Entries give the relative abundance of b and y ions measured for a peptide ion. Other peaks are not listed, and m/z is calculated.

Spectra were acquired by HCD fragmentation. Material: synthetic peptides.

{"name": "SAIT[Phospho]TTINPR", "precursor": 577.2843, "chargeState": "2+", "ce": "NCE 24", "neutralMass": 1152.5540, "mz": [159.076,175.119,272.172,351.201,386.215,498.250,499.299,533.768,600.346,701.394,882.408,995.492], "intensity": [0.22,0.10,0.84,0.09,0.51,0.56,0.50,0.11,1.00,0.62,0.74,0.13], "assignment": ["b2","y1","y2","y6²⁺","y3","y8²⁺","y4","y9²⁺","y5","y6","y7","y8"]}

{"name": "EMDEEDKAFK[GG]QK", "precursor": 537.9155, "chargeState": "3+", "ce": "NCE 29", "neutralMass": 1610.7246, "mz": [147.113,261.090,275.171,332.692,432.259,489.772,517.309,554.293,618.815,664.378,676.328,735.415,741.848,863.510,978.537,1107.579], "intensity": [0.07,0.02,0.06,0.02,0.07,0.18,0.18,0.28,0.27,0.16,1.00,0.14,0.09,0.03,0.02,0.01], "assignment": ["y1","b2","y2","y4²⁺","y6²⁺","y7²⁺","y3","y8²⁺","y9²⁺","y4","y10²⁺","y5","y11²⁺","y6","y7","y8"]}

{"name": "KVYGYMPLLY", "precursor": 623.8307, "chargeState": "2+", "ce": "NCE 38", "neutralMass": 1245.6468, "mz": [182.081,228.171,295.165,391.234,420.210,448.255,505.302,611.319,636.343,742.359,839.412,952.496,1019.491,1065.580], "intensity": [0.63,0.03,0.37,0.03,0.04,0.03,0.06,0.35,0.02,1.00,0.09,0.33,0.02,0.02], "assignment": ["y1","b2","y2","b3","b7²⁺","b4","y4","b5","y5","b6","b7","b8","y8","b9"]}

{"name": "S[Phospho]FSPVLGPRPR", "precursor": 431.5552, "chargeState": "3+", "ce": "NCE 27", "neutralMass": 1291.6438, "mz": [175.119,272.172,291.677,315.074,348.219,397.753,402.106,446.280,489.796,563.330,582.347,695.431], "intensity": [0.03,0.03,0.07,0.04,0.11,0.22,0.02,1.00,0.70,0.07,0.04,0.03], "assignment": ["y1","y2","y5²⁺","b2","y6²⁺","y7²⁺","b3","y8²⁺","y9²⁺","y10²⁺","y5","y6"]}

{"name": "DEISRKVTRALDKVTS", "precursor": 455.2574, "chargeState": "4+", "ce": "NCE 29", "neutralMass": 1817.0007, "mz": [106.050,207.098,245.077,434.261,458.612,462.256,487.623,495.783,504.955,525.318,537.977,543.307,545.317,568.332,571.660,692.881,756.928], "intensity": [0.13,0.10,0.19,0.01,0.03,0.01,0.35,0.06,0.02,1.00,0.04,0.04,0.05,0.12,0.11,0.01,0.04], "assignment": ["y1","y2","b2","y4","y12³⁺","b12³⁺","y13³⁺","y9²⁺","b13³⁺","y14³⁺","b14³⁺","b9²⁺","y10²⁺","y15³⁺","b15³⁺","b12²⁺","b13²⁺"]}

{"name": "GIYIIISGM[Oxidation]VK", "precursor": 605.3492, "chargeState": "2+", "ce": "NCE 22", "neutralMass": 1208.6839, "mz": [147.113,171.113,246.181,334.176,393.217,438.765,447.260,450.238,520.296,537.270,560.344,650.354,673.428,760.460,763.438,876.522,964.517,1039.586,1063.586], "intensity": [0.06,0.09,0.04,0.57,0.03,0.03,0.57,0.41,0.31,0.46,0.40,0.90,0.16,0.15,1.00,0.33,0.03,0.20,0.04], "assignment": ["y1","b2","y2","b3","y3","y8²⁺","b4","y4","y9²⁺","y5","b5","y6","b6","b7","y7","y8","b9","y9","b10"]}

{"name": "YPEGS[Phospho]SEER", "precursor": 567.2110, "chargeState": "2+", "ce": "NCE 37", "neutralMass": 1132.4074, "mz": [175.119,261.123,304.162,390.166,433.204,485.679,520.236,744.256,970.351], "intensity": [0.49,0.34,0.62,0.09,0.09,1.00,0.33,0.11,0.08], "assignment": ["y1","b2","y2","b3","y3","y8²⁺","y4","y6","y8"]}